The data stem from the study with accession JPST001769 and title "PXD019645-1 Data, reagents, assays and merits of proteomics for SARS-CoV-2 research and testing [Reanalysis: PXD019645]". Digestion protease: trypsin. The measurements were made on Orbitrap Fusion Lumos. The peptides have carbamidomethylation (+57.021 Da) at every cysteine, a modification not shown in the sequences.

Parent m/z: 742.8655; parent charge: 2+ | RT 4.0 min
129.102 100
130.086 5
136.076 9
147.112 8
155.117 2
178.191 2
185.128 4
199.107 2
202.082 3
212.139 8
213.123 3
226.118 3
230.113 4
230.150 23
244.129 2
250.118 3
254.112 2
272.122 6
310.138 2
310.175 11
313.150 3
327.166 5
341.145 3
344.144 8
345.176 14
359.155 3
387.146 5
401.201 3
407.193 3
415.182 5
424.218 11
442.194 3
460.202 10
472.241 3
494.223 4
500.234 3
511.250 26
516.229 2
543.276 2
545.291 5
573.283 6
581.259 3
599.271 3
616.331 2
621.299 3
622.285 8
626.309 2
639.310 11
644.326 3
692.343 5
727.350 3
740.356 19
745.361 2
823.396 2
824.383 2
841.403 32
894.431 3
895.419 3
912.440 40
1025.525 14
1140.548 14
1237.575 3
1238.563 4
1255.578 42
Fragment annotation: y1-18 (129.102), y1-17 (130.086), imm. Y (136.076), y1 (147.112), internal-LA (185.128), internal-SN (202.082), b2-18 (212.139), b2-17 (213.123), internal-TQ (230.113), b2 (230.150), internal-KD (244.129), y2 (310.175), b3-18 (327.166), internal-DDL (344.144), b3 (345.176), internal-KDD (359.155), internal-DLAT (401.201), y3-17 (407.193), internal-DDLA (415.182), y3 (424.218), b4-18 (442.194), b4 (460.202), internal-KDDL (472.241), y4-17 (494.223), y4 (511.250), a5 (545.291), b5 (573.283), a6 (616.331), y5-18 (621.299), y5-17 (622.285), b6-18 (626.309), y5 (639.310), b6 (644.326), y12^2 (692.343), y6 (740.356), y7-18 (823.396), y7-17 (824.383), y7 (841.403), y8-18 (894.431), y8-17 (895.419), y8 (912.440), y9 (1025.525), y10 (1140.548), y11-18 (1237.575), y11 (1255.578)
Candidates:
* TKDDLATTQSNYK (confidence 99%)
Formula: C62H101N17O25
Theoretical neutral mass: 1483.7155 Da
Intensity explained: 90%
Backbone bonds with an ion: 12 of 12
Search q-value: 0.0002
Observed mass: 1483.716 Da